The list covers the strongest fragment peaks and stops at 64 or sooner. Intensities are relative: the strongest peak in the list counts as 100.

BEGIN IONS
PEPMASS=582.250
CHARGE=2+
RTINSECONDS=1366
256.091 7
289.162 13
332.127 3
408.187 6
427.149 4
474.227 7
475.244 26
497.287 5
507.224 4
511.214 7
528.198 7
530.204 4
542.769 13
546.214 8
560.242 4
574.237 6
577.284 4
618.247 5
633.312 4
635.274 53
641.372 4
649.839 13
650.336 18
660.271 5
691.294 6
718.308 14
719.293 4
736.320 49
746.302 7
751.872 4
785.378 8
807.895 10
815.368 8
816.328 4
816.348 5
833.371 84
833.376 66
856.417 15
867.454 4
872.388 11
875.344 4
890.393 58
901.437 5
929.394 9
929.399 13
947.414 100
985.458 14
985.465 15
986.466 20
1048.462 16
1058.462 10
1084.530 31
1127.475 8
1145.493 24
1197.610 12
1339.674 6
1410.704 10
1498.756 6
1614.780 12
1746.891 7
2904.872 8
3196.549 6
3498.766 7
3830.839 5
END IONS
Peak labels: b3-H2O (256.091), y2 (289.162), y6-H2O++ (408.187), y3 (475.244), b6-H2O (511.214), y4-NH3 (618.247), y4 (635.274), y5-H2O (718.308), y5-NH3 (719.293), y5 (736.320), y6-H2O (815.368), y6-NH3 (816.348), y6 (833.371), y7-H2O (872.388), y7 (890.393), y8-H2O (929.399), y8 (947.414), y9 (1048.462)
Candidate peptides: {"DTGGPTC[+57.0215]WNR": "near certain, 99%"}
Mods: carbamidomethylation on C7
Theoretical neutral mass: 1162.4826 Da
Share of listed intensity explained: 51%
Bond coverage: 8 of 9
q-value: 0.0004
Observed mass: 1162.485 Da

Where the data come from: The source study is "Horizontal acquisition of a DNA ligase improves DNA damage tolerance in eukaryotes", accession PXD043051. Organism: Adineta vaga. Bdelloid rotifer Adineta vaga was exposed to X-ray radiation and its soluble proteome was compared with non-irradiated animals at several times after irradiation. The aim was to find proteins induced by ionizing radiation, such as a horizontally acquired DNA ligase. Recorded for this sample: material: whole animal soluble protein extract. Cleavage enzyme: trypsin. Spectrometer: timsTOF Pro.